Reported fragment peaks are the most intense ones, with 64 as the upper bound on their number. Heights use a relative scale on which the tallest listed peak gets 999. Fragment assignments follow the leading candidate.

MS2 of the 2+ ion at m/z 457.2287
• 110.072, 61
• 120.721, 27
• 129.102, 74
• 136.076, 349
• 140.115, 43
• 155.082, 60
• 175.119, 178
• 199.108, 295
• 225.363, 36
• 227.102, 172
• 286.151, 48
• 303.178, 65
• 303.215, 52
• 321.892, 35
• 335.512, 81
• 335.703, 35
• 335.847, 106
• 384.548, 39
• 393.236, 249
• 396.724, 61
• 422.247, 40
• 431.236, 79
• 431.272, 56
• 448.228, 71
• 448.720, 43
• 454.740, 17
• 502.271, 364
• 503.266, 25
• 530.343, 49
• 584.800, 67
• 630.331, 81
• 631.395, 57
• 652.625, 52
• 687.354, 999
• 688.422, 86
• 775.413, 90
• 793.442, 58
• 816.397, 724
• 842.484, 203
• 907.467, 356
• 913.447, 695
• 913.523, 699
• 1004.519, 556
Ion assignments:
y1+ +R 175.119
y2+ +Q 303.178
y3+ +Q 431.236
y4+ +A 502.271
y5+ +Q 630.331
y6+ +G 687.354
y7+ +E 816.397
b2+ +PE 227.102
y2-NH3+ 286.151
a2+ 199.108
precursor-H2O++ 448.228
precursor-NH3++ 448.720
precursor+ 913.447
Ranking:
1) PEGQAQQR, near certain
Chemical formula: C36H60N14O14 | Monoisotopic mass: 912.4413 Da | Mass error: +1.6 ppm | Matched intensity: 51% | Source protein: Y-box-binding protein 1 (YBX1, P67809) | Protein positions: 178-185 | Taxon: Homo sapiens | Observed mass: 912.443 Da

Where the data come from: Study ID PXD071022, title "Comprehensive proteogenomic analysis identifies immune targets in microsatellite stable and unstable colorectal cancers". The origin of the sample is Homo sapiens. Recorded for this sample: material: primary tumor tissue (colon); clinical group: colorectal adenocarcinoma; extract: HLA class I peptides (W6/32 immunoprecipitation). No digest: the peptides were measured without adding a protease. For these measurements the instrument was Orbitrap Ascend.